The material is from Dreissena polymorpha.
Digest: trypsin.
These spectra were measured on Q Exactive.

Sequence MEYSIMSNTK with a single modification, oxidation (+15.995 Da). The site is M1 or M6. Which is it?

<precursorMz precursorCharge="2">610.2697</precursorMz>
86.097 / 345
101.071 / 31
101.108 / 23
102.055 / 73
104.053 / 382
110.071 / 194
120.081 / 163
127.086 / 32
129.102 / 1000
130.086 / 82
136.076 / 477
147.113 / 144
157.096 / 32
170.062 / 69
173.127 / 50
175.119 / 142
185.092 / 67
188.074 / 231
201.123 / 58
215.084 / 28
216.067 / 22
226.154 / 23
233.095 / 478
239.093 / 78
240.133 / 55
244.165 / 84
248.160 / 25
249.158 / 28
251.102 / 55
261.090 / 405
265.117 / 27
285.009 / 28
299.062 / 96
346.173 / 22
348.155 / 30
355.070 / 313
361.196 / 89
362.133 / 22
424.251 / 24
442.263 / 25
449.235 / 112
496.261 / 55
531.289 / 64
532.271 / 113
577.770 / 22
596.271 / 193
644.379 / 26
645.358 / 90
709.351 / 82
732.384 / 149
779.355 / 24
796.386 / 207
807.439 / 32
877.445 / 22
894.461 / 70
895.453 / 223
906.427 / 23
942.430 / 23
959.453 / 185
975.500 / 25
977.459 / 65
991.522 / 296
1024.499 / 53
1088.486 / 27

Modification at M6 explains b2 at 261.090, y5 at 596.271 and y7 at 796.386; modification at M1 does not. MEYSIM(ox)SNTK, modified at M6.

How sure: 99%
Peaks accounted for:
- 147.11: y1
- 248.16: y2
- 449.24: y4
- 596.27: y5
- 709.35: y6
- 796.39: y7
- 959.45: y8
- 1088.49: y9
- 261.09: b2
- 129.10: y1-H2O
- 130.09: y1-NH3
- 532.27: y5-CH4SO
- 645.36: y6-CH4SO
- 346.17: y6-H2O 2+
- 732.38: y7-CH4SO
- 779.36: y7-NH3
- 895.45: y8-CH4SO
- 942.43: y8-NH3
- 1024.50: y9-CH4SO
- 233.10: a2
- 173.13: int. SI-CO
- 201.12: int. SI
- 251.10: int. YS
- 86.10: Imm-L/I
- 101.11: Imm-K
- 102.06: Imm-E
- 104.05: Imm-M
- 136.08: Imm-Y